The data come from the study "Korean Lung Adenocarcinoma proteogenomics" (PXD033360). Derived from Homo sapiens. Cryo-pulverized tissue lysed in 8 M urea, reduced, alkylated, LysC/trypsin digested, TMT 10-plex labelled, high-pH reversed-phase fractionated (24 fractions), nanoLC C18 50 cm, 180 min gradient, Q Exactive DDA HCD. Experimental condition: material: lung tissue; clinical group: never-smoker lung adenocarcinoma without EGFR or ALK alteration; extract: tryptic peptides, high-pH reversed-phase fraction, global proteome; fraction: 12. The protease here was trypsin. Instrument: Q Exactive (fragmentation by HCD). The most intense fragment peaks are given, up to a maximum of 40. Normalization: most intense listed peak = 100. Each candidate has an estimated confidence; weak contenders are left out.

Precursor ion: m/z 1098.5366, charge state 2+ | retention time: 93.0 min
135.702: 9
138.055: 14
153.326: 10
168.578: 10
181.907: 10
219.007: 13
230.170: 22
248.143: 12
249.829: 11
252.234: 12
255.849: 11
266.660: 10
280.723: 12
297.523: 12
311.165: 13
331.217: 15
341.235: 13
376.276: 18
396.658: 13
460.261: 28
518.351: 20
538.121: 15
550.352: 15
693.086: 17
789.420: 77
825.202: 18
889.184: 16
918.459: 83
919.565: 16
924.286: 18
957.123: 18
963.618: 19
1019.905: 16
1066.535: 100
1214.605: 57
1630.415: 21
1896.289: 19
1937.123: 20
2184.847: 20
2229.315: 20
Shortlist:
1. (tmt)-TETVEEPM(ox)EEEEAAK(tmt), 90%
Mods: a TMT 6/10/11-plex tag on the N-terminus, oxidation on M8 and a TMT 6/10/11-plex tag on K15
Calculated monoisotopic mass: 2195.0557 Da
Error: +1.3 ppm
Matched intensity: 48%
Bond coverage: 6 of 14
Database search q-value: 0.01
From protein: Endoplasmin (HSP90B1, P14625)
Location: 286-300
Protein's organism: Homo sapiens
Residues the ladder does not order: T3-E5, P7-E12
Labelled peaks:
230.170	tag ion
331.217	b1
376.276	y1
460.261	b2
518.351	y3
789.420	b5
918.459	b6
1066.535	parent-64^2+
1214.605	y9-64